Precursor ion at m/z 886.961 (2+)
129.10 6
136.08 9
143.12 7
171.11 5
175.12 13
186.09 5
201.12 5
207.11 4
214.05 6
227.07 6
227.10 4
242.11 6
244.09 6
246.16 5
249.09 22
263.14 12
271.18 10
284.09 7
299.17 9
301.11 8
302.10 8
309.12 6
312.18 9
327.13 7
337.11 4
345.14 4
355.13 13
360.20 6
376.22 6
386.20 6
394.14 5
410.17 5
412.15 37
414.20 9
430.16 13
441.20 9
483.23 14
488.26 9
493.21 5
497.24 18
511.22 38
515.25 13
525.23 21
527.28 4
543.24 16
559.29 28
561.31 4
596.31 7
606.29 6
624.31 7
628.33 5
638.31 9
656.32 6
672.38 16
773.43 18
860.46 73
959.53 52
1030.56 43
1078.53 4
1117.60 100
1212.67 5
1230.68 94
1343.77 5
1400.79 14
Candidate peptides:
1. EDGAGILSAVSTIAQNAR	0.99
Theoretical neutral mass: 1771.9064 Da; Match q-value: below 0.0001; Observed mass: 1771.907 Da; Residues whose order the peaks leave open: E1-G3
Marked peaks:
y1 175.12
y2 246.16
y3 360.20
y4 488.26
y5 559.29
y6 672.38
y7 773.43
y8 860.46
y9 959.53
y10 1030.56
y11 1117.60
y12 1230.68
y13 1343.77
y14 1400.79
b3 302.10
b5 430.16
b6 543.24
b7 656.32
y12-H2O 1212.67
b2-H2O 227.07
b3-H2O 284.09
b4-H2O 355.13
b5-H2O 412.15
b6-H2O 525.23
b7-H2O 638.31
a6 515.25
a7 628.33
GI-CO internal 143.12
GI internal 171.11
NA internal 186.09
LS internal 201.12
DGA internal 244.09
GAGI internal 299.17
DGAG internal 301.11

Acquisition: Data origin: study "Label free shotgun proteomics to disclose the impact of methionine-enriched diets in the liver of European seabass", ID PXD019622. The sample under study is from Dicentrarchus labrax. enzyme=trypsin. These spectra were measured on Q Exactive.